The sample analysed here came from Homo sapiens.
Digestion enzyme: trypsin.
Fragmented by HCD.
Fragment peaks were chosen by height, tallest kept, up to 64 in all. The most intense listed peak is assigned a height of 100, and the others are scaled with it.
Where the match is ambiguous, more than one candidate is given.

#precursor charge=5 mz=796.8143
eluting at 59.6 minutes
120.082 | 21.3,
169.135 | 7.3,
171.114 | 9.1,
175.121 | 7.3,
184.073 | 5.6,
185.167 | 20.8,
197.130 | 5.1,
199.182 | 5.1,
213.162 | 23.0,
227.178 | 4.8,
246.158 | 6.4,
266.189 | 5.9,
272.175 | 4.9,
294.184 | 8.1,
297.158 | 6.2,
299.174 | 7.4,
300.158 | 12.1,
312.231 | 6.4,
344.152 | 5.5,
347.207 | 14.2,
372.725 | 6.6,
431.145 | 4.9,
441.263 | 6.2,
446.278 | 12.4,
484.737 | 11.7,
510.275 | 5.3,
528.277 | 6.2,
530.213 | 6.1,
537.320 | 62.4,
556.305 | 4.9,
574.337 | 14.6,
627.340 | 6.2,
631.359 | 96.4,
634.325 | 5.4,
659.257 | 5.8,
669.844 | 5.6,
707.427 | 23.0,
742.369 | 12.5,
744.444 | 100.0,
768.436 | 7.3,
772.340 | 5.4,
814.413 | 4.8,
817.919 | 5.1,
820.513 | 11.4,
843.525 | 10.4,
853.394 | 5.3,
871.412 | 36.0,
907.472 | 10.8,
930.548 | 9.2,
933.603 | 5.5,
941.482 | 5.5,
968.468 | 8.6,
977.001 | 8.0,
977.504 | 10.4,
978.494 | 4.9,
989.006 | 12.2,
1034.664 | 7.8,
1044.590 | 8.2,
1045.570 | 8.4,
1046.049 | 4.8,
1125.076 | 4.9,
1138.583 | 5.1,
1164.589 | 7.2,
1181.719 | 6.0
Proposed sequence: IVVEDADEPPVFSSPTYLLEVHENAALNSVIGQVTAR - 99%
PTMs: none
Calculated mass: 3979.0215 Da
Mass error: +3.4 ppm
Source protein: Cadherin-8 (CDH8, P55286)
Protein positions: 380-416
Precursor neutral mass: 3979.035 Da
Peaks accounted for:
120.082 | 21.3 imm. F,
169.135 | 7.3 internal PV-CO,
171.114 | 9.1 internal IG,
175.121 | 7.3 y1,
184.073 | 5.6 unassigned,
185.167 | 20.8 a2,
197.130 | 5.1 internal PV,
199.182 | 5.1 internal LL-CO,
213.162 | 23.0 b2,
227.178 | 4.8 internal LL,
246.158 | 6.4 y2,
266.189 | 5.9 unassigned,
272.175 | 4.9 unassigned,
294.184 | 8.1 internal PPV,
297.158 | 6.2 unassigned,
299.174 | 7.4 internal ALN,
300.158 | 12.1 unassigned,
312.231 | 6.4 b3,
344.152 | 5.5 unassigned,
347.207 | 14.2 y3,
372.725 | 6.6 y7^2,
431.145 | 4.9 internal EDAD,
441.263 | 6.2 unassigned,
446.278 | 12.4 y4,
484.737 | 11.7 unassigned,
510.275 | 5.3 unassigned,
528.277 | 6.2 unassigned,
530.213 | 6.1 unassigned,
537.320 | 62.4 unassigned,
556.305 | 4.9 b5,
574.337 | 14.6 y5,
627.340 | 6.2 b6,
631.359 | 96.4 y6,
634.325 | 5.4 unassigned,
659.257 | 5.8 unassigned,
669.844 | 5.6 unassigned,
707.427 | 23.0 unassigned,
742.369 | 12.5 b7,
744.444 | 100.0 y7,
768.436 | 7.3 unassigned,
772.340 | 5.4 unassigned,
814.413 | 4.8 unassigned,
817.919 | 5.1 unassigned,
820.513 | 11.4 unassigned,
843.525 | 10.4 unassigned,
853.394 | 5.3 b8-H2O,
871.412 | 36.0 b8,
907.472 | 10.8 unassigned,
930.548 | 9.2 y9,
933.603 | 5.5 unassigned,
941.482 | 5.5 unassigned,
968.468 | 8.6 b9,
977.001 | 8.0 unassigned,
977.504 | 10.4 unassigned,
978.494 | 4.9 unassigned,
989.006 | 12.2 unassigned,
1034.664 | 7.8 unassigned,
1044.590 | 8.2 y10,
1045.570 | 8.4 unassigned,
1046.049 | 4.8 unassigned,
1125.076 | 4.9 unassigned,
1138.583 | 5.1 unassigned,
1164.589 | 7.2 b11,
1181.719 | 6.0 unassigned